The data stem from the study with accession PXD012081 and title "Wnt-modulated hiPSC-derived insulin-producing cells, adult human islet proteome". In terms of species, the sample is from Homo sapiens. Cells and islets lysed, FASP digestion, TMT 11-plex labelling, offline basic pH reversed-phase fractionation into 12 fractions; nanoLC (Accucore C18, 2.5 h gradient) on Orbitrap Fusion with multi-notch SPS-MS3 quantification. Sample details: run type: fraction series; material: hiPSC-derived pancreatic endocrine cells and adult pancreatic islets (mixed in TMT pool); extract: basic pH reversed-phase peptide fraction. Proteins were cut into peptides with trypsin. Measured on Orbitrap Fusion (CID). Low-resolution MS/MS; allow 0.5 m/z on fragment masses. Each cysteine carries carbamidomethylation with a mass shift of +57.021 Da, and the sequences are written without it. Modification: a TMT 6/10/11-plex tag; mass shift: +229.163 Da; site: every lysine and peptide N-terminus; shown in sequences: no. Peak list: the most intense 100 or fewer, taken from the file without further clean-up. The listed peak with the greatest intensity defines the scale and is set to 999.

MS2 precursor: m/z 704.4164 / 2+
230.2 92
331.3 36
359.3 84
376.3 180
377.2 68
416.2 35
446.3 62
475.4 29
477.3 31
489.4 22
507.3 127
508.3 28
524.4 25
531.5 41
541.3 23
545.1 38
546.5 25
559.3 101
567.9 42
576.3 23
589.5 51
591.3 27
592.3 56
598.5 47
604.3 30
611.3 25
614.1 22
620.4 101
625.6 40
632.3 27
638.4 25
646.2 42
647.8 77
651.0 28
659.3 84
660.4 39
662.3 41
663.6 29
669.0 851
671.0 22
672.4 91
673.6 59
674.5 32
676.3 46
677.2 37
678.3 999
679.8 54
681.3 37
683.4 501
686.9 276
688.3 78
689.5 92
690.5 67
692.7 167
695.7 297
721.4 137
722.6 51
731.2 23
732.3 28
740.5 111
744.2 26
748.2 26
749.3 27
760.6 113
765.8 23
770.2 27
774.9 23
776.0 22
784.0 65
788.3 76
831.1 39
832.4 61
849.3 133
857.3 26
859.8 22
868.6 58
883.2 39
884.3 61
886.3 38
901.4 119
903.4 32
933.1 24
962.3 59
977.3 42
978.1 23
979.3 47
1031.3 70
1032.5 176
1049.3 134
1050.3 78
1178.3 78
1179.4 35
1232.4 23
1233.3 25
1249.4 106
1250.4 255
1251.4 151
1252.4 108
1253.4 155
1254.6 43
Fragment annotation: 331.3 is a1; 359.3 is b1 or y1-NH3; 376.3 is y1; 446.3 is b2; 507.3 is y2; 508.3 is y2 iso1; 541.3 is b3-H2O; 559.3 is b3; 620.4 is y3; 659.3 is a4; 721.4 is y4; 788.3 is b5; 849.3 is y5; 901.4 is b6; 1032.5 is b7
ID: ESLQTLMK
Estimated confidence: confident
Formula: C56[13C]8H112N12[15N]2O18S
Precursor error: -1.9 ppm
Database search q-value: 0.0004
Protein match: Mediator of RNA polymerase II transcription subunit 29 (MED29, Q9NX70)
Protein's organism: Homo sapiens
Observed mass: 1406.818 Da
Residues the ladder does not order: E1-S2